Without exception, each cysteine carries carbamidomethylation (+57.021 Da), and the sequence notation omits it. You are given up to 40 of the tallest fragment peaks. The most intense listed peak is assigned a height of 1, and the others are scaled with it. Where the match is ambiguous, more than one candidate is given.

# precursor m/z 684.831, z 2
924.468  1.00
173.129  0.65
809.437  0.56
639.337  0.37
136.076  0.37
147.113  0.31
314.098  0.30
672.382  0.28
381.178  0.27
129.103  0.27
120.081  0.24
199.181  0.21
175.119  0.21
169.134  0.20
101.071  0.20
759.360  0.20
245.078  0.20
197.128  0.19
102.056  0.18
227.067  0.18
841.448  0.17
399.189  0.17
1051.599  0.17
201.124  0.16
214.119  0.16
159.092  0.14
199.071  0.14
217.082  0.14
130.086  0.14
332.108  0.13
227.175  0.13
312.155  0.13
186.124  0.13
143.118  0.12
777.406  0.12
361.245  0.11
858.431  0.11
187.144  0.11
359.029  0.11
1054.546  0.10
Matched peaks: y1 147.113, y3 361.245, y5 639.337, y7 809.437, y8 924.468, b2 245.078, b3 332.108, y1-H2O 129.103, y1-NH3 130.086, b2-H2O 227.067, b3-H2O 314.098, a1 102.056, a2 217.082, SI-CO internal 173.129, SI internal 201.124, Y immonium 136.076
First choice: EDSIDGIYDTLK - 99%
Share of listed intensity explained: 56% | Bonds covered: 7 of 11 | Protein: Ribonucleoside-diphosphate reductase large subunit (RNR1, O15909) | Position in protein: 235-246 | Species: Trypanosoma brucei | Precursor neutral mass: 1367.647 Da

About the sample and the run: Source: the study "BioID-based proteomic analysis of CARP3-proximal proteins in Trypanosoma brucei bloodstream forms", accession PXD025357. The biological material was derived from Trypanosoma brucei. Sample details: material: cells; time: bloodstream form. Proteolysis: trypsin. Instrument: Q Exactive. Fragment m/z values are singly charged equivalents where a charge could be assigned, and as recorded otherwise.